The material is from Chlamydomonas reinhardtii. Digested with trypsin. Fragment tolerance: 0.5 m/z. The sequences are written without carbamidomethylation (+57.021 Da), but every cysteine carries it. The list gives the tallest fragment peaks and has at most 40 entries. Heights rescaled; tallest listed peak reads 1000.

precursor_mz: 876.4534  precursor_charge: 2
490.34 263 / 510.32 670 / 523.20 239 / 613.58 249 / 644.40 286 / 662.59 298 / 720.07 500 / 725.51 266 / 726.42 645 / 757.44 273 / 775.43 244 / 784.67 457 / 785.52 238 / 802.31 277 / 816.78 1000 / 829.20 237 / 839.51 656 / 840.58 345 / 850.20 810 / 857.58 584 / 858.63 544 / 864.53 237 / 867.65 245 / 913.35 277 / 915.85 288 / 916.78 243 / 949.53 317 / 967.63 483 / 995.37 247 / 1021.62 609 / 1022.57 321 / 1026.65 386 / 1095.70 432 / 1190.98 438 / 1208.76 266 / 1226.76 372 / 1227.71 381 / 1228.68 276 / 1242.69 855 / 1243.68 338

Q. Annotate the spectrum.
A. 510.32 y4, 662.59 y11++, 720.07 y12++, 726.42 y6, 757.44 a7, 775.43 y13-H2O++, 784.67 y13++, 839.51 y7, 840.58 y7 iso1, 867.65 precursor-H2O++, 967.63 y8, 1026.65 b9, 1095.70 y9, 1208.76 y10, 1242.69 b11, 1243.68 b11 iso1

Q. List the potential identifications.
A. ALEDDIQKLTDTYVK [99%]

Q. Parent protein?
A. Ribosome-recycling factor, chloroplastic (CHLRE_03g156050v5, A0A2K3DW10), residues 239 to 253.

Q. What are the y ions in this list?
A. y4, y6, y7, y8, y9, y10, y11, y12 and y13.